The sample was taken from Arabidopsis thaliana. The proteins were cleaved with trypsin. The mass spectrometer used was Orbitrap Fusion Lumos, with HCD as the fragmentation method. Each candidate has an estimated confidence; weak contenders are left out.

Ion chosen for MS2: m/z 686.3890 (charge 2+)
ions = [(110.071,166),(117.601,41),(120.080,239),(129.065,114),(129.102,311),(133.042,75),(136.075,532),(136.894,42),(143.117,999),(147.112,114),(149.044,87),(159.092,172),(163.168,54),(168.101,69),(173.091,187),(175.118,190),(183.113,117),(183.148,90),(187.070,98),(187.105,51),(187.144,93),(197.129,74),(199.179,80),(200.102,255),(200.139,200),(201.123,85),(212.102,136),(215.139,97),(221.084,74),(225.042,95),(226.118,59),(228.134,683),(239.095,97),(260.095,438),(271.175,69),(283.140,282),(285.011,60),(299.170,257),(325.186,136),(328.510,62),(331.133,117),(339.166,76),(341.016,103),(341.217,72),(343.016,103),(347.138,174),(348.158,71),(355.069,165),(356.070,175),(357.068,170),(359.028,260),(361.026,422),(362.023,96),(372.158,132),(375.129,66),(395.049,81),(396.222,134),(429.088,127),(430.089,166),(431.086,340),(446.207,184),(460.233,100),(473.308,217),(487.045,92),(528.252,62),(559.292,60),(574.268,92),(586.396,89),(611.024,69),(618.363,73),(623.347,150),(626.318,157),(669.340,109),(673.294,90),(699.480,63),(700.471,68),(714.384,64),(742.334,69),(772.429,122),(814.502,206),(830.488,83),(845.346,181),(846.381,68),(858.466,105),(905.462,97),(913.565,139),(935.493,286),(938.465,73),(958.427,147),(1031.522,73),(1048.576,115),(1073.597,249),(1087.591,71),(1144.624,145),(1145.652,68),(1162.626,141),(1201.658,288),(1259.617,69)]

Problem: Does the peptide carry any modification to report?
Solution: Yes, report carbamidomethylation on the N-terminus and carbamidomethylation on C4.

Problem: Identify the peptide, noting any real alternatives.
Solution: [+57.0215]-LGAC[+57.0215]VDLLGGLVK
Confidence in the match: high

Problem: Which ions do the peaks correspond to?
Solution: y1 (147.112), y5 (473.308), y6 (586.396), y7 (699.480), y8 (814.502), y9 (913.565), y10 (1073.597), y11 (1144.624), y12 (1201.658), b2 (228.134), b3 (299.170), b6 (673.294), y1-H2O (129.102), b9-H2O (938.465), a1 (143.117), a2 (200.139), a3 (271.175), internal LLGG (341.217), internal C[+57.0215]VD (375.129), imm C(cam) (133.042)

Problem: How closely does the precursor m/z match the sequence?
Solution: Calculated m/z 686.3869 implies an error of +3.1 ppm.

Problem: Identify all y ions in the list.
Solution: y1, y5, y6, y7, y8, y9, y10, y11 and y12.

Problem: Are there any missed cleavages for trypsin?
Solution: It has none.